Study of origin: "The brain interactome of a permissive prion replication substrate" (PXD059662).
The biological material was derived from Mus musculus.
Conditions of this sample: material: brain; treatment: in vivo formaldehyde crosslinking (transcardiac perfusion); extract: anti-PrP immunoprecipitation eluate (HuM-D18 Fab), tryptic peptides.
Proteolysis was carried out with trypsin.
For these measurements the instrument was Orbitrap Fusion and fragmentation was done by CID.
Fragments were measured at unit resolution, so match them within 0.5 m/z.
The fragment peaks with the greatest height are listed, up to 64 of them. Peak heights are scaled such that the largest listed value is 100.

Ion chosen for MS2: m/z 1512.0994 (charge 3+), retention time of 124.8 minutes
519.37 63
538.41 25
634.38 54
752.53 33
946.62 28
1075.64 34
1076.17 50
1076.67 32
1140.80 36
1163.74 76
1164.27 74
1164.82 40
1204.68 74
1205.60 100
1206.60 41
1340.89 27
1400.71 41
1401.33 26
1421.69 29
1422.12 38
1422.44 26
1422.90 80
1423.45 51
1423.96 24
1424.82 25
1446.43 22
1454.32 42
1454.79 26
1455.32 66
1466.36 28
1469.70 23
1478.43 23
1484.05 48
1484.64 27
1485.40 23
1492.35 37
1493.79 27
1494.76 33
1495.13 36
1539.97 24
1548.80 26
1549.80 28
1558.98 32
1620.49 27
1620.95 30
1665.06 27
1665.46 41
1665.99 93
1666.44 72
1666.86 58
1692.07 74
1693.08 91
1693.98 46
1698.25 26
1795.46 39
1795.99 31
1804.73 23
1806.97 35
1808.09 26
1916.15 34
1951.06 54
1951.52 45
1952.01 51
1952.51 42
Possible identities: {"[iTRAQ8plex]-VDNALQSGN[Deamidated]SQESVTEQ[Deamidated]DSK[iTRAQ8plex]DSTYSLSSTLTLSK[iTRAQ8plex]": 0.30, "[iTRAQ8plex]-VDN[Deamidated]ALQSGNSQESVTEQ[Deamidated]DSK[iTRAQ8plex]DSTYSLSSTLTLSK[iTRAQ8plex]": 0.30, "[iTRAQ8plex]-VDNALQ[Deamidated]SGNSQESVTEQ[Deamidated]DSK[iTRAQ8plex]DSTYSLSSTLTLSK[iTRAQ8plex]": 0.10, "[iTRAQ8plex]-VDNALQSGNSQ[Deamidated]ESVTEQ[Deamidated]DSK[iTRAQ8plex]DSTYSLSSTLTLSK[iTRAQ8plex]": 0.05, "something else": 0.25}
The peaks do not settle the modification site.
Measured neutral mass: 4533.276 Da
Peaks accounted for (top candidate): 538.41 y2 +SK[iTRAQ8plex]; 752.53 y4 +TL; 1140.80 y8; 1340.89 y10 +SL; 1692.07 y13 +STY; 1806.97 y14 +D; 1163.74 y16 2+ +SK[iTRAQ8plex]; 1400.71 y20 2+; 1493.79 y22 2+ +SV; 1665.99 y25 2+ +SQE; 1795.46 y28 2+ +SGN[Deamidated]; 1916.15 y30 2+ +LQ; 1951.52 y31 2+ +A; 519.37 b2 +[iTRAQ8plex]-VD; 1204.68 b9; 1548.80 b12 +SQE; 1422.12 b21 2+; 1698.25 b26 2+; 1549.80 y23-NH3 2+ or y23-H2O 2+; 1693.08 y13 iso1; 1808.09 y14 iso1